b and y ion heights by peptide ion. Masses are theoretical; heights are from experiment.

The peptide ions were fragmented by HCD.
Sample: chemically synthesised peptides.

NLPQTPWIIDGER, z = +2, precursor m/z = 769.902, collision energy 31
175.119 183 y(1)
228.134 132 b(2)
304.162 62 y(2)
325.187 115 b(3)
361.183 302 y(3)
476.210 70 y(4)
493.259 83 y(8)++
543.783 29 y(9)++
589.294 82 y(5)
651.346 18 b(6)
656.338 420 y(11)++
702.378 164 y(6)
837.425 10 b(7)
888.457 44 y(7)
985.510 999 y(8)
1086.558 429 y(9)
1214.616 35 y(10)
1235.642 15 b(11)
1311.669 463 y(11)

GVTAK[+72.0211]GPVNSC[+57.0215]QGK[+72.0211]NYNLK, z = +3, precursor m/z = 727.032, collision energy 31
147.113 821 y(1)
157.097 730 b(2)
258.145 740 b(3)
260.197 402 y(2)
326.177 18 y(5)++
329.182 249 b(4)
374.240 493 y(3)
391.724 62 b(8)++
426.235 137 y(6)++
454.745 64 y(7)++
492.261 74 b(10)++
518.775 129 y(8)++
529.298 251 b(5)
537.303 367 y(4)
572.277 61 b(11)++
586.320 285 b(6)
651.346 763 y(5)
683.372 97 b(7)
748.862 12 y(12)++
782.441 204 b(8)
825.899 254 y(14)++
851.462 215 y(6)
896.484 93 b(9)
908.484 999 y(7)
983.516 142 b(10)
1016.991 62 b(18)++
1036.542 528 y(8)
1143.546 6 b(11)

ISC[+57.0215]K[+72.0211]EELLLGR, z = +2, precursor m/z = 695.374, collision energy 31
175.119 999 y(1)
201.123 168 b(2)
232.140 606 y(2)
345.224 302 y(3)
345.660 15 b(5)++
458.309 226 y(4)
466.723 19 b(7)++
515.301 60 y(8)++
523.265 11 b(8)++
561.270 16 b(4)
571.393 158 y(5)
638.832 7 y(10)++
690.313 114 b(5)
700.435 272 y(6)
829.478 626 y(7)
1029.594 371 y(8)
1045.523 29 b(8)
1158.608 16 b(9)
1189.625 13 y(9)

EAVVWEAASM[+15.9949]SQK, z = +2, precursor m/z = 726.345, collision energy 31
147.113 225 y(1)
201.087 737 b(2)
275.171 29 y(2)
300.155 999 b(3)
362.203 51 y(3)
399.224 180 b(4)
509.239 95 y(4)
527.237 107 y(9)++
585.303 66 b(5)
596.271 240 y(5)
667.308 298 y(6)
714.346 58 b(6)
738.345 321 y(7)
785.383 40 b(7)
856.420 18 b(8)
867.388 356 y(8)
943.452 39 b(9)
1053.467 636 y(9)
1152.535 230 y(10)
1177.519 16 b(11)

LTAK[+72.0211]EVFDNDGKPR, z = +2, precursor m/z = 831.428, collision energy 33
175.119 110 y(1)
215.139 198 b(2)
272.172 389 y(2)
286.176 23 b(3)
400.267 35 y(3)
401.196 242 y(7)++
457.288 605 y(4)
474.730 16 y(8)++
486.292 100 b(4)
524.265 16 y(9)++
572.315 66 y(5)
588.786 12 y(10)++
615.335 104 b(5)
686.358 372 y(6)
688.844 120 y(11)++
714.403 55 b(6)
724.362 122 y(12)++
774.886 71 y(13)++
801.385 394 y(7)
948.453 999 y(8)
1047.522 773 y(9)
1176.564 817 y(10)
1376.680 205 y(11)
1447.718 175 y(12)
1548.765 14 y(13)

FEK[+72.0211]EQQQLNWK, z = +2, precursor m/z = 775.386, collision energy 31
147.113 602 y(1)
277.118 539 b(2)
333.192 810 y(2)
367.671 3 b(5)++
408.722 11 y(6)++
431.701 25 b(6)++
447.235 999 y(3)
472.751 10 y(7)++
477.234 901 b(3)
495.730 7 b(7)++
537.272 3 y(8)++
560.319 611 y(4)
606.277 183 b(4)
609.293 67 b(9)++
637.330 146 y(9)++
688.378 361 y(5)
702.333 5 b(10)++
734.336 45 b(5)
816.436 392 y(6)
862.394 62 b(6)
944.495 495 y(7)
990.453 67 b(7)
1073.537 771 y(8)
1103.537 53 b(8)
1217.580 34 b(9)
1273.654 378 y(9)
1402.696 65 y(10)
1403.659 13 b(10)

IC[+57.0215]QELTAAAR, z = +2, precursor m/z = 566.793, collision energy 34
175.119 169 y(1)
246.156 52 y(2)
274.122 248 b(2)
301.685 4 y(6)++
317.193 81 y(3)
388.230 180 y(4)
402.181 43 b(3)
430.235 6 y(8)++
489.278 447 y(5)
510.251 71 y(9)++
531.223 62 b(4)
602.362 440 y(6)
731.405 610 y(7)
745.355 7 b(6)
859.463 999 y(8)
1019.494 241 y(9)

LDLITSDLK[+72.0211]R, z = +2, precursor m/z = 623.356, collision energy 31
175.119 560 y(1)
229.118 520 b(2)
342.202 422 b(3)
396.217 27 y(6)++
488.319 97 y(3)
556.334 32 b(5)
603.346 37 y(4)
643.366 9 b(6)
690.378 363 y(5)
758.393 71 b(7)
791.426 999 y(6)
871.477 42 b(8)
904.510 270 y(7)
1017.594 121 y(8)
1132.621 96 y(9)

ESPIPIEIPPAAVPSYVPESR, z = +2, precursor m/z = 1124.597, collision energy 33
175.119 133 y(1)
217.082 16 b(2)
262.151 82 y(2)
314.135 36 b(3)
427.219 59 b(4)
488.246 101 y(4)
524.271 51 b(5)
587.315 22 y(5)
637.356 23 b(6)
685.359 191 y(13)++
766.398 57 b(7)
879.482 47 b(8)
934.463 249 y(8)
1033.531 54 y(9)
1104.568 28 y(10)
1175.605 35 y(11)
1272.658 120 y(12)
1369.711 999 y(13)
1482.795 74 y(14)
1611.838 62 y(15)
1821.974 120 y(17)

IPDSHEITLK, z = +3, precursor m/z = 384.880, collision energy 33
147.113 999 y(1)
211.144 101 b(2)
260.197 307 y(2)
340.156 79 b(6)++
361.245 286 y(3)
370.719 188 y(6)++
414.235 155 y(7)++
471.748 197 y(8)++
474.329 150 y(4)
520.275 205 y(9)++
550.262 219 b(5)
603.371 254 y(5)
679.305 210 b(6)
740.430 99 y(6)
827.462 198 y(7)
942.489 213 y(8)

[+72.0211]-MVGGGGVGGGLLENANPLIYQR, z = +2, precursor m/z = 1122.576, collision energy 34
175.119 460 y(1)
204.069 49 b(1)
303.137 354 b(2)
303.178 202 y(2)
360.159 285 b(3)
417.180 230 b(4)
466.241 999 y(3)
474.202 415 b(5)
531.223 794 b(6)
579.325 186 y(4)
630.292 277 b(7)
687.313 74 b(8)
789.462 835 y(6)
801.356 113 b(10)
903.505 209 y(7)
974.542 150 y(8)
1088.585 422 y(9)
1217.627 410 y(10)
1330.711 337 y(11)
1500.817 132 y(13)
1557.838 151 y(14)
1614.860 506 y(15)